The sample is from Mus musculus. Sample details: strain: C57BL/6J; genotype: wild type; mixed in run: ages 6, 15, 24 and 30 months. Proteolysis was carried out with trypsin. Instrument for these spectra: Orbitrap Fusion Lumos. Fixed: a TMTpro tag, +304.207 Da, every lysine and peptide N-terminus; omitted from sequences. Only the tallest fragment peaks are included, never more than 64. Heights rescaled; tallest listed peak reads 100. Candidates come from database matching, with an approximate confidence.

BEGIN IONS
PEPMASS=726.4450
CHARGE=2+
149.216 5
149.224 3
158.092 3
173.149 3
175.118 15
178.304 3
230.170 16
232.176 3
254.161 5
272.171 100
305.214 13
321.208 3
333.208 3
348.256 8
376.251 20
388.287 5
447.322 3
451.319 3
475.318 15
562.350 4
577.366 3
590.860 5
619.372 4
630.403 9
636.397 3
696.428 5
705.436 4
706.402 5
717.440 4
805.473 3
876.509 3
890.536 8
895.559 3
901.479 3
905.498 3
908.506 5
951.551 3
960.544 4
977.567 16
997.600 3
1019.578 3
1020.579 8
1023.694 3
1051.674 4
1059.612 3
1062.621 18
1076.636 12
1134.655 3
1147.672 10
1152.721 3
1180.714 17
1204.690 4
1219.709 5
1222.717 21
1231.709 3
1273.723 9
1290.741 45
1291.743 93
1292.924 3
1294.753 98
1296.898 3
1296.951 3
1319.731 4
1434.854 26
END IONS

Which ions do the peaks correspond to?
175.12 = y1; 272.17 = y2; 890.54 = y5; 977.57 = y6; 1076.64 = y7; 376.25 = b1; 475.32 = b2; 562.35 = b3; 619.37 = b4; 1051.67 = b5; 1180.71 = b6; 590.86 = b6²⁺; 158.09 = y1-NH3; 254.16 = y2-H2O; 960.54 = y6-NH3; 1059.61 = y7-NH3; 348.26 = a1; 447.32 = a2; 1152.72 = a6; 717.44 = p-H2O²⁺; 577.37 = int SGK; 706.40 = int SGKE; 305.21 = tag ion

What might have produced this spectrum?
AVSGKEPR
Certainty: very high, 99%

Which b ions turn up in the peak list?
b1, b2, b3, b4, b5 and b6.

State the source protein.
26S proteasome non-ATPase regulatory subunit 3 (Psmd3, P14685), residues 81 to 88.

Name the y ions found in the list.
y1, y2, y5, y6 and y7.

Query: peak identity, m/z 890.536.
m/z 890.536, ion y5, the last 5 residues (GKEPR), charge 1+.